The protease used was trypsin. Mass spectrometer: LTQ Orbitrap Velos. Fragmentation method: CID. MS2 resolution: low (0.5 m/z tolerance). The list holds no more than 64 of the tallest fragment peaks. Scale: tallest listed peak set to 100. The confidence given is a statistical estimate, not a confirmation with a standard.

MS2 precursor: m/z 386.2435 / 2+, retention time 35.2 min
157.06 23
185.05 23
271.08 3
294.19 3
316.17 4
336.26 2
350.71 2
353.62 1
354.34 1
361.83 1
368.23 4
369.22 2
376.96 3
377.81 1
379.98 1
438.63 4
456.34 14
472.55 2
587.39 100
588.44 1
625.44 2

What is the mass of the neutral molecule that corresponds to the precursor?
From (m/z − 1.00728) × 2 we get 770.472 Da.

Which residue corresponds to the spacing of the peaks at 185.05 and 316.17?
Taking the difference yields 131.12, in agreement with methionine (M), residue mass 131.04.

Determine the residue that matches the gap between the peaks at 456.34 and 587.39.
Subtraction gives 131.05, which matches the residue mass of methionine (M) (131.04).

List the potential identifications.
AIMPVLK
Probability correct: 95%

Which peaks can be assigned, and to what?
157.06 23 a2
185.05 23 b2
271.08 3 ?
294.19 3 y5^2+
316.17 4 b3
336.26 2 ?
350.71 2 ?
353.62 1 ?
354.34 1 ?
361.83 1 ?
368.23 4 ?
369.22 2 ?
376.96 3 ?
377.81 1 ?
379.98 1 ?
438.63 4 ?
456.34 14 y4
472.55 2 ?
587.39 100 y5
588.44 1 y5 13C
625.44 2 b6